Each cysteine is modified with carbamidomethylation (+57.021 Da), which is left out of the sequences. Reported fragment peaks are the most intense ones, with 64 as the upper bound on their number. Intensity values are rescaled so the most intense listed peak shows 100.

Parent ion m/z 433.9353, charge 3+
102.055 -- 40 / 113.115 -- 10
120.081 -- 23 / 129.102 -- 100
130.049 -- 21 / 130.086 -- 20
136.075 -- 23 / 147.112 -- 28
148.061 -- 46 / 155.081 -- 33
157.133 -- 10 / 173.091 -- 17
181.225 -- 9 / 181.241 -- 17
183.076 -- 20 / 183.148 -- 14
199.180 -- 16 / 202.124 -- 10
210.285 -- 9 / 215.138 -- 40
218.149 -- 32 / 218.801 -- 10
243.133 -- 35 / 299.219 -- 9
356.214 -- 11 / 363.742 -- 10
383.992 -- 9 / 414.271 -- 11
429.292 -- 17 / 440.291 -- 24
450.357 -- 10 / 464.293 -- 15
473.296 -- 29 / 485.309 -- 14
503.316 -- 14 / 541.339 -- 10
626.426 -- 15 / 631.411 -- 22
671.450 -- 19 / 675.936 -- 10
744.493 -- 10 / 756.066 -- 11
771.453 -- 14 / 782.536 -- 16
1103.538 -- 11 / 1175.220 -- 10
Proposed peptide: EALELLKTAIAK (99%)
Error: +2.4 ppm; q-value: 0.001; Protein: Alpha-enolase (Eno1, P17182); Observed mass: 1298.784 Da; Order taken from the database: E1-E4, T8-I10
Annotated peaks: 147.112 is y1 | 218.149 is y2 | 503.316 is y5 | 631.411 is y6 | 744.493 is y7 | 429.292 is y8++ | 129.102 is y1-H2O | 130.086 is y1-NH3 | 485.309 is y5-H2O | 363.742 is y7-H2O++ | 183.076 is b2-H2O | 102.055 is a1 | 173.091 is a2 | 356.214 is internal LEL | 414.271 is internal LKTA

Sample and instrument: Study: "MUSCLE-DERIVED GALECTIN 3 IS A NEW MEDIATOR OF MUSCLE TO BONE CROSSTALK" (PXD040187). The sample comes from Mus musculus. Digested with trypsin. Measurements were performed with Q Exactive as the instrument.